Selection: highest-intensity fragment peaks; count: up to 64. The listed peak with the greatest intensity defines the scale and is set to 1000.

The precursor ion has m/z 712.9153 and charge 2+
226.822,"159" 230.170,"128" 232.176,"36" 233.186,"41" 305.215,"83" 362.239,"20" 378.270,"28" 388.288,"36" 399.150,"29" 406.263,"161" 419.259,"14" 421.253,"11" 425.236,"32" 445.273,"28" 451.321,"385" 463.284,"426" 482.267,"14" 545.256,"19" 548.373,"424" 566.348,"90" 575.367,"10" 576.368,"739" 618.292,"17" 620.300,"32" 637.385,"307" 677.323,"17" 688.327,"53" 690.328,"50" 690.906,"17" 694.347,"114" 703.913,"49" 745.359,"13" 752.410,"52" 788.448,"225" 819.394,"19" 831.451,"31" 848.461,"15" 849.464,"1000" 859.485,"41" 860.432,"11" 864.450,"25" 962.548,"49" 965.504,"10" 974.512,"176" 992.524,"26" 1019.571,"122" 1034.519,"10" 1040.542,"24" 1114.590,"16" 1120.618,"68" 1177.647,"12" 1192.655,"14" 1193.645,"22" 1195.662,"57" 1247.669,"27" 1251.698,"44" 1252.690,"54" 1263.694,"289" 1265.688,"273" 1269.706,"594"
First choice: [TMTpro]-TGIPDADK[TMTpro]
Estimated probability: 99%
Mods: a TMTpro tag on the N-terminus and a TMTpro tag on K8
Elemental formula: C50[13C]14H107N11[15N]4O20
Theoretical neutral mass: 1423.8168 Da
Precursor error: -0.5 ppm
Backbone bonds with an ion: 7 of 7
Stretches of unproven order: none
Ion assignments:
305.215	tag ion
378.270	a1+
399.150	PDAD internal
406.263	b1+
425.236	y5++
445.273	b2-H2O+
451.321	y1+
463.284	b2+
548.373	a3+
566.348	y2+
576.368	b3+
637.385	y3+
703.913	parent-H2O++
752.410	y4+
788.448	b5+
831.451	y5-H2O+
849.464	y5+
859.485	b6+
962.548	y6+
974.512	b7+
1019.571	y7+

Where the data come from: Digest: trypsin. Mass spectrometer: Orbitrap Fusion Lumos.